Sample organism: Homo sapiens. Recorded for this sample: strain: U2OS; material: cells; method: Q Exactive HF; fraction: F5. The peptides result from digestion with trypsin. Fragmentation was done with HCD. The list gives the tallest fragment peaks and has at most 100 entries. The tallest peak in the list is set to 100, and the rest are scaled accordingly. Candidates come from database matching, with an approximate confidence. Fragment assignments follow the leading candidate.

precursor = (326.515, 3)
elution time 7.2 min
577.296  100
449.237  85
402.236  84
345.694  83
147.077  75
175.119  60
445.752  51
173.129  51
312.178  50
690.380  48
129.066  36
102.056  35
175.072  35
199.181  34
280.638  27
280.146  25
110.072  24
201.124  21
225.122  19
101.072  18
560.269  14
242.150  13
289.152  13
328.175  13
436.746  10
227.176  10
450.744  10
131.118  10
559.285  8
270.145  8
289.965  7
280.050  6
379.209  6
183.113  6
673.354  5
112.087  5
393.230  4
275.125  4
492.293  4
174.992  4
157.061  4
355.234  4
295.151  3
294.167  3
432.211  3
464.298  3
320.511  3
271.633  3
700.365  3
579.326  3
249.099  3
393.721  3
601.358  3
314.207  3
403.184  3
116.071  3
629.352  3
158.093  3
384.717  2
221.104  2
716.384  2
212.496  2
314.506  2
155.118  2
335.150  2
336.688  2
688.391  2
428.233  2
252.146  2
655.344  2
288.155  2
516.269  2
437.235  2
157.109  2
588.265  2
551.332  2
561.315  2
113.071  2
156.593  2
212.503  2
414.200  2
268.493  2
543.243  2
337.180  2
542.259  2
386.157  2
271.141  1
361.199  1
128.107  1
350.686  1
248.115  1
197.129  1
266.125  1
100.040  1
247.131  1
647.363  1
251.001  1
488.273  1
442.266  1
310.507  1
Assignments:
m/z 577.296: y4
m/z 449.237: y3
m/z 402.236: y6(2+)
m/z 345.694: y5(2+)
m/z 147.077: a2
m/z 175.119: y1
m/z 445.752: y7(2+)
m/z 173.129: internal SL-28
m/z 312.178: y2
m/z 690.380: y5
m/z 175.072: b2
m/z 199.181: internal LL-28
m/z 280.638: y4-17(2+)
m/z 110.072: H immonium
m/z 201.124: internal SL
m/z 225.122: y3(2+)
m/z 101.072: Q immonium
m/z 560.269: y4-17
m/z 242.150: internal LQ
m/z 289.152: y4(2+)
m/z 436.746: y7-18(2+)
m/z 227.176: internal LL
m/z 559.285: y4-18
m/z 270.145: b3-18
m/z 379.209: internal LQH
m/z 183.113: internal SL-18
m/z 673.354: y5-17
m/z 112.087: R-17 immonium
m/z 275.125: internal HH
m/z 492.293: internal LLQH
m/z 157.061: b2-18
m/z 355.234: internal LLQ
m/z 295.151: y2-17
m/z 294.167: y2-18
m/z 432.211: y3-17
m/z 320.511: precursor-18(3+)
m/z 393.721: y6-17(2+)
m/z 314.207: internal SLL
m/z 403.184: internal QHH
m/z 158.093: y1-17
m/z 288.155: b3
m/z 516.269: internal LQHH
m/z 437.235: y7-17(2+)
m/z 157.109: y1-18
m/z 156.593: y2(2+)
m/z 268.493: y6(3+)
m/z 337.180: y5-17(2+)
m/z 266.125: internal QH
m/z 247.131: internal HH-28
m/z 442.266: internal SLLQ
Top candidate: SSLLQHHR
Probability: 65%
Alternatives: SSLIQHHR, 30%
The sequence fits with Ile and with Leu.